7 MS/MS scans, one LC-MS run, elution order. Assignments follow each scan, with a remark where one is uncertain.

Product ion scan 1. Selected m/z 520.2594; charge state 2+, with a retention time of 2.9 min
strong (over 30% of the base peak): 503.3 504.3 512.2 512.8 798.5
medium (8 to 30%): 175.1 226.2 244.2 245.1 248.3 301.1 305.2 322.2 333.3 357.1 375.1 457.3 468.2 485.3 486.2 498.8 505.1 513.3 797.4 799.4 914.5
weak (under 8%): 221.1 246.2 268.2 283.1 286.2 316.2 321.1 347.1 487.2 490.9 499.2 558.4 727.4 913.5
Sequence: no reliable match

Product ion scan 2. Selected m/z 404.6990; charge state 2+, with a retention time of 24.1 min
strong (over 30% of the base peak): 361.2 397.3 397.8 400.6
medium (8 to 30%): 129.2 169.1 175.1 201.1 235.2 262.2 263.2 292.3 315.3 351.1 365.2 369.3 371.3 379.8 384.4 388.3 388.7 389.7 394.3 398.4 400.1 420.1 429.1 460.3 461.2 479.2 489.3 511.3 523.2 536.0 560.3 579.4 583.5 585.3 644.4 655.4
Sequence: unknown

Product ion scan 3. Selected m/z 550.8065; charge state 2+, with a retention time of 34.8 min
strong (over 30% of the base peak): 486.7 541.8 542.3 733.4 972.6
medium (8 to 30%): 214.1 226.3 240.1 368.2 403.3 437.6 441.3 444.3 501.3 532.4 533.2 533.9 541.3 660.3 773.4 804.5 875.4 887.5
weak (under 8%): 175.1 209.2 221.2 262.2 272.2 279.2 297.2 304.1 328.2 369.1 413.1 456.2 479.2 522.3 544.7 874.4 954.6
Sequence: KPAAPSMASLK (very likely)
Modified residues: none
Calculated mass: 1099.6060 Da
From protein: ENTH domain-containing protein (AB1Y20_006029, A0AB34J237)
Taxon: Prymnesium parvum
Matched peaks:
m/z 541.8: parent-H2O++
m/z 486.7: y10++
m/z 972.6: y10
m/z 733.4: y7
m/z 875.4: y9
m/z 532.4: y5-NH3
m/z 368.2: b4
m/z 804.5: y8
m/z 226.3: b2
m/z 279.2: b3-H2O
m/z 209.2: b2-NH3
m/z 297.2: b3
m/z 369.1: b4 isotope

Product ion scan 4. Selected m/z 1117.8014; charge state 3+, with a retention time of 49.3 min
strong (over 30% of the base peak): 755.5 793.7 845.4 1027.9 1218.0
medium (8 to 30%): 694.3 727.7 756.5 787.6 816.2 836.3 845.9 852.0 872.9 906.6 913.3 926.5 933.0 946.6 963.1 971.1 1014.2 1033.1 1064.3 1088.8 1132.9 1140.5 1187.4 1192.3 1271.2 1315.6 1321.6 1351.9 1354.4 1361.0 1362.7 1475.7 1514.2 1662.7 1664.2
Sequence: unidentified

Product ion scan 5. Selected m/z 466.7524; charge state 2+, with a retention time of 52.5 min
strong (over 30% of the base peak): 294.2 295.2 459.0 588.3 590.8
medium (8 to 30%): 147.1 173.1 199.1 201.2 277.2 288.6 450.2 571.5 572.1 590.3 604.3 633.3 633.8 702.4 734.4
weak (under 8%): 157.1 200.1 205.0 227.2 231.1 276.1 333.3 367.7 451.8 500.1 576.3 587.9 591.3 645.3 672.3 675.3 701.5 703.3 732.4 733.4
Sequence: no reliable match

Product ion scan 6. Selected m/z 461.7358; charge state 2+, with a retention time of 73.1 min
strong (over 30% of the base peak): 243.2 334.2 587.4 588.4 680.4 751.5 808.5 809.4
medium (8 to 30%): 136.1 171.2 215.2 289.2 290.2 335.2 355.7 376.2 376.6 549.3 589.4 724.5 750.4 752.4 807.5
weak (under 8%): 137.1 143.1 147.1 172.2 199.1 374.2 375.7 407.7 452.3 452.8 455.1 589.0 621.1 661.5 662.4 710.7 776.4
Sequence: IEMPSFAK (very likely)
Modified residues: none
Calculated mass: 921.4630 Da
From protein: Uncharacterized protein (AB1Y20_002362, A0AB34JAW7)
Taxon: Prymnesium parvum
Matched peaks:
m/z 680.4: y6
m/z 243.2: b2
m/z 809.4: y7
m/z 549.3: y5
m/z 215.2: a2
m/z 374.2: b3
m/z 452.8: parent-H2O++
m/z 776.4: b7
m/z 452.3: y4
m/z 662.4: y6-H2O
m/z 147.1: y1

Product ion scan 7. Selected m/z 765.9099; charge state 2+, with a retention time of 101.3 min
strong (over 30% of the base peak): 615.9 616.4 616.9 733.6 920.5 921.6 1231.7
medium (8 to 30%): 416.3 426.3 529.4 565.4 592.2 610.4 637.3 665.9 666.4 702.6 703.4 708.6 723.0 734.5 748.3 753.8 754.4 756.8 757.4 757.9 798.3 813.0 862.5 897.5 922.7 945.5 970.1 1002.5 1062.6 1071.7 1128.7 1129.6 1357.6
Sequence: ISSDGPLQGFLLQR (likely)
Matched peaks:
m/z 733.6: y6
m/z 734.5: y6 isotope
m/z 756.8: parent-H2O++
m/z 665.9: y12++
m/z 416.3: y3
m/z 1128.7: y10
m/z 529.4: y4
m/z 1071.7: y9
m/z 798.3: b8
m/z 1002.5: b10
m/z 1129.6: y10 isotope

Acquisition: Sampled organism(s): Prymnesium parvum. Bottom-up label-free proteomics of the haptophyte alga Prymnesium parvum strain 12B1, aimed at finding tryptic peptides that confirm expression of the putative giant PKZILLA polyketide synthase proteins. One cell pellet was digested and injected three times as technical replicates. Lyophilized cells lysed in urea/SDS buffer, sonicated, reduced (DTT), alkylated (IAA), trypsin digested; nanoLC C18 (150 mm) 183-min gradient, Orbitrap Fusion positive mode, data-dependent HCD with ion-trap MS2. Experimental condition: strain: 12B1; material: lyophilized cell pellet; extract: tryptic peptides (urea/SDS lysate). Digestion protease: trypsin. Spectra were recorded on Orbitrap Fusion using CID fragmentation. Fragment masses are of low resolution, good to about 0.5 m/z.